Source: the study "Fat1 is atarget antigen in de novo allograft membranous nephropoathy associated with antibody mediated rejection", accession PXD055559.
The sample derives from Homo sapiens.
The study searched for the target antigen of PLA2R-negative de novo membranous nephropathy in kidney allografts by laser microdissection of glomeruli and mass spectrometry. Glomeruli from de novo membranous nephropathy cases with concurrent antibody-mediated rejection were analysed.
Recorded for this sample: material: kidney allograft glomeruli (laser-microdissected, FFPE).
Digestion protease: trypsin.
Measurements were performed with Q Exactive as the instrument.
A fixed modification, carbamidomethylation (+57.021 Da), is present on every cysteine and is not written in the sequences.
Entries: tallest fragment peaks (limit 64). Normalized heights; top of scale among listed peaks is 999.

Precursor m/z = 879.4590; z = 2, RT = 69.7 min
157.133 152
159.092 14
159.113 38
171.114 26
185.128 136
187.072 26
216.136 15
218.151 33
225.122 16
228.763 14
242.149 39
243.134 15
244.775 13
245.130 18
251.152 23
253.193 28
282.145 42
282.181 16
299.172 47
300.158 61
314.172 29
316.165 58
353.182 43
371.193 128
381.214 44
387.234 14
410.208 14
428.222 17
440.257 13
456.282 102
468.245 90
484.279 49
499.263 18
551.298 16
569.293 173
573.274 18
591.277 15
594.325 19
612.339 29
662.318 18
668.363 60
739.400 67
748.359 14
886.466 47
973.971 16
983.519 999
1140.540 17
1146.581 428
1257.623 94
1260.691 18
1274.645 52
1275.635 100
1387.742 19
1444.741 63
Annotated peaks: 1146.581 = y10 | 1274.645 = y11 | 1387.742 = y12 | 242.149 = b2 | 371.193 = b3 | 484.279 = b4 | 612.339 = b5 | 983.519 = b8 | 243.134 = y2-NH3 | 1257.623 = y11-NH3 | 225.122 = b2-NH3 | 353.182 = b3-H2O | 594.325 = b5-H2O | 456.282 = a4 | 157.133 = LA-CO internal | 185.128 = LA internal
ID: IQELQNEKETLATQL
Confidence in the match: about even, 50%